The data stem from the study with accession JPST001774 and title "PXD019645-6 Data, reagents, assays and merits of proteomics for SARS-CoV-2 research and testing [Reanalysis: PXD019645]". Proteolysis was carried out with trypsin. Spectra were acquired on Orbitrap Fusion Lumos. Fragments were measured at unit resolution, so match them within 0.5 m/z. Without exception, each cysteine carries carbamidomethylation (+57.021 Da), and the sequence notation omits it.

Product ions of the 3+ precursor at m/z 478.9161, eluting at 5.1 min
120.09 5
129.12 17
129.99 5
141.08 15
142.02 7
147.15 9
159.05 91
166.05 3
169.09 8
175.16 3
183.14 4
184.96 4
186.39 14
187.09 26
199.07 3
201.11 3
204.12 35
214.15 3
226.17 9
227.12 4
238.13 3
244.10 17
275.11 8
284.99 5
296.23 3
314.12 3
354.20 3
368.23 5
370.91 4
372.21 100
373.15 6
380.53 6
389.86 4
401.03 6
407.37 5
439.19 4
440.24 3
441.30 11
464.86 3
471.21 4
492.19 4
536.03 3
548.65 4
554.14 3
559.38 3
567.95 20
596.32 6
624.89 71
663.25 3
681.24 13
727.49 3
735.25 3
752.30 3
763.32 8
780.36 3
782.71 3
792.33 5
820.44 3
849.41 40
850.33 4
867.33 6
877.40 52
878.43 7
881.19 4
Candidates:
1. DAGGPRPESPVPAGK (prob. 0.99)
Precursor mass error: +0.1 ppm
Cleavages seen: 11 of 14
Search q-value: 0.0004
Neutral mass: 1433.726 Da
Explained peaks:
y1 147.15
y2 204.12
y3 275.11
y4 372.21
y5 471.21
y9 2+ 441.30
y11 2+ 567.95
y12 2+ 596.32
y13 2+ 624.89
b2 187.09
b3 244.10
b8 780.36
b9 867.33
y1-H2O 129.12
y4-H2O 354.20
b2-H2O 169.09
b3-H2O 226.17
b9-H2O 849.41
a2 159.05
y4 13C 373.15